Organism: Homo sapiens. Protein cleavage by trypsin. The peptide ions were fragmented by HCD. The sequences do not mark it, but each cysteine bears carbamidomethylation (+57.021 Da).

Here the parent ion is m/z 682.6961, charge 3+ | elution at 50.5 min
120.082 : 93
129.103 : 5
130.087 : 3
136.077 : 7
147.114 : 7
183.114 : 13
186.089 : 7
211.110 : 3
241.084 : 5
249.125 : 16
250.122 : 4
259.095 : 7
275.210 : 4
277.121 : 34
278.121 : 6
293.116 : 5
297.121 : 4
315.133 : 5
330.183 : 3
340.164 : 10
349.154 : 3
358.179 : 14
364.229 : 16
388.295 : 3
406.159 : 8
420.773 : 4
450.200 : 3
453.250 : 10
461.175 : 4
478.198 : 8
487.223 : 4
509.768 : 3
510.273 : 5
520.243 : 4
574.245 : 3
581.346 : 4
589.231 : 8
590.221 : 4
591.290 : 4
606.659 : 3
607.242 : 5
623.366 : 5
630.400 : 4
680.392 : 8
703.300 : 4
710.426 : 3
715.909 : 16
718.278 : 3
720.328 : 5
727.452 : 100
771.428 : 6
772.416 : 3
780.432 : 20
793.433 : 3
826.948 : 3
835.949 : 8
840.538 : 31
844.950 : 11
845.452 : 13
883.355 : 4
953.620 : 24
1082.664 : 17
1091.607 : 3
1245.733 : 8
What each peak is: 147.114 y1, 275.210 y2, 388.295 y3, 630.400 y5, 727.452 y6, 364.229 y6++, 840.538 y7, 420.773 y7++, 953.620 y8, 1082.664 y9, 1245.733 y10, 623.366 y10++, 680.392 y11++, 715.909 y12++, 780.432 y13++, 844.950 y14++, 211.110 b2, 358.179 b3, 487.223 b4, 129.103 y1-H2O, 130.087 y1-NH3, 710.426 y6-NH3, 771.428 y13-H2O++, 835.949 y14-H2O++, 340.164 b3-H2O, 183.114 a2, 330.183 a3, 186.089 int. AN, 241.084 int. EE-H2O, 249.125 int. FE-CO, 259.095 int. EE, 277.121 int. FE, 293.116 int. YE, 297.121 int. EAN-H2O, 315.133 int. EAN, 349.154 int. ANY, 453.250 int. IPNQ, 478.198 int. EANY, 520.243 int. NYEI, 581.346 int. PNQIK, 120.082 immonium F, 136.077 immonium Y, 845.452 y14++ 13C
Interpretation: (-17.03)-QVFEEANYEIIPNQIKK
Estimated probability: 99%
Mods: cyclisation to pyroglutamate on the N-terminus
Molecular formula: C94H144N22O29
Theoretical neutral mass: 2045.0470 Da
Mass error: +9.5 ppm
Precursor neutral mass: 2045.066 Da
Order not shown by the fragments: Q1-V2, N13-Q14